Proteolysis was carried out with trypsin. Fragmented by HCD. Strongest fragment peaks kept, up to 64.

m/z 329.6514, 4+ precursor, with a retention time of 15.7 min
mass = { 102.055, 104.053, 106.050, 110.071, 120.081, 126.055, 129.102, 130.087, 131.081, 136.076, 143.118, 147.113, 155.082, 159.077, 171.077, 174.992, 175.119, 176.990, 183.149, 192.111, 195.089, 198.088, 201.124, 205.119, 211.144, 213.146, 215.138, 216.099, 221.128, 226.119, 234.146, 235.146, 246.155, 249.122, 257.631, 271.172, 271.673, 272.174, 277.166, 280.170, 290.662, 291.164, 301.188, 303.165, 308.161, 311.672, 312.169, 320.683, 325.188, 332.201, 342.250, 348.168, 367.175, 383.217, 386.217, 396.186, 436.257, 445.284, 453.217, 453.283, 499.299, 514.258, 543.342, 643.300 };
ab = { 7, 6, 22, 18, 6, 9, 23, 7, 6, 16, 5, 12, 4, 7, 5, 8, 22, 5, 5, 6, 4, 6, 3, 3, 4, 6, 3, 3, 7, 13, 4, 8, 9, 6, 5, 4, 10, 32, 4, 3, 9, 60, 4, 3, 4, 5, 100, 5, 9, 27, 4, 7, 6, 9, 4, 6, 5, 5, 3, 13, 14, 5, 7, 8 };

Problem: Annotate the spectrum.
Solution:
175.119  y1
110.071  imm H
136.076  imm Y
246.155  y2
383.217  y3
643.300  y5
348.168  y8+++
102.055  a1
192.111  y3++
396.186  y10+++
104.053  imm M
367.175  y9+++
257.631  y4++
514.258  y4
453.217  y7++

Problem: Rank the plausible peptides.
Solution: ESGHYVEMHAR
Conf.: 99%

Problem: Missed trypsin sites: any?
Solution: No missed cleavages.

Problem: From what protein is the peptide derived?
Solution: Repulsive guidance molecule B (RGMB, Q6NW40), residues 264 to 274.

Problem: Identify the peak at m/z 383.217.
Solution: What appears at m/z 383.217 is y3, namely the last 3 residues (HAR), charge 1+.